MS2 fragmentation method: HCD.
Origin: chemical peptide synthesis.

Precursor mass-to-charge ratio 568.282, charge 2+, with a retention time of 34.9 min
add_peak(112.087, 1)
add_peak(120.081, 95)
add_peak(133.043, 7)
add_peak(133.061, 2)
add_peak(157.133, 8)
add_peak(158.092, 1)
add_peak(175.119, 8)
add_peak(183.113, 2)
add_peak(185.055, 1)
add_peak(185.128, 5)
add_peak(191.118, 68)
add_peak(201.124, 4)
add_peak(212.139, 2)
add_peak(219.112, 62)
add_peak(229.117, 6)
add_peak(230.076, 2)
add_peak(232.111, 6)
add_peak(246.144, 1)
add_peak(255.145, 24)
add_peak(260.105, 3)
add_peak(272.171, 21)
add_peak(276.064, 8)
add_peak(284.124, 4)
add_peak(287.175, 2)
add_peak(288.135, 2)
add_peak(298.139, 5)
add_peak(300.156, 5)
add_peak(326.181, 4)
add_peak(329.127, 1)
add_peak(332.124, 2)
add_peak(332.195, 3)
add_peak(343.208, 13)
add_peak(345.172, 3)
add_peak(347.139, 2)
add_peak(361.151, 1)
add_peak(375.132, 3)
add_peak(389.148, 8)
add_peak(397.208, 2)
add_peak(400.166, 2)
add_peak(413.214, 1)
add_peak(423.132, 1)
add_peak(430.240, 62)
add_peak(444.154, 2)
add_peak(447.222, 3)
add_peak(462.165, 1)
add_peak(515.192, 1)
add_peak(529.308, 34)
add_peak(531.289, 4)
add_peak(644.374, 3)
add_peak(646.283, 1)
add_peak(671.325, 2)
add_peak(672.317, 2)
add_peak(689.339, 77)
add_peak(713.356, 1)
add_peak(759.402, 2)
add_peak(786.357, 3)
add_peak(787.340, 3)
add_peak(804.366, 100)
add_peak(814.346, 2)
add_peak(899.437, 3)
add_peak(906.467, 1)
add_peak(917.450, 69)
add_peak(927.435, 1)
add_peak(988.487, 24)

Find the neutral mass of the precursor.
1134.549 Da, calculated as (m/z − 1.00728) × 2.

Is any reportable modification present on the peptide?
Yes. Modification list: carbamidomethylation on C5.

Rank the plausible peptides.
FALDC[+57.0215]VSAPR
Confidence in the match: 99%

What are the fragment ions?
mz,ion
112.087,imm R-NH3
120.081,imm F
133.043,imm C(cam)
157.133,internal AL-CO
158.092,y(1)-NH3
175.119,y(1)
185.128,internal AL
191.118,a(2)
201.124,internal LD-CO
219.112,b(2)
229.117,internal LD
232.111,internal C[+57.0215]V-CO
255.145,y(2)-NH3
260.105,internal C[+57.0215]V
272.171,y(2)
276.064,internal DC[+57.0215]
300.156,internal ALD
326.181,y(3)-NH3
329.127,internal C[+57.0215]VS-H2O
332.195,b(3)
343.208,y(3)
345.172,y(6)++
347.139,internal C[+57.0215]VS
375.132,internal DC[+57.0215]V
389.148,internal LDC[+57.0215]
413.214,y(4)-NH3
430.240,y(4)
447.222,b(4)
462.165,internal DC[+57.0215]VS
529.308,y(5)
671.325,y(6)-H2O
672.317,y(6)-NH3
689.339,y(6)
786.357,y(7)-H2O
787.340,y(7)-NH3
804.366,y(7)
899.437,y(8)-H2O
917.450,y(8)
988.487,y(9)
Apparently also in the isolation window: DNFDIAEGVR (2+), giving b(2) 230.076, y(5) 531.289, y(6) 644.374, y(7) 759.402, y(8) 906.467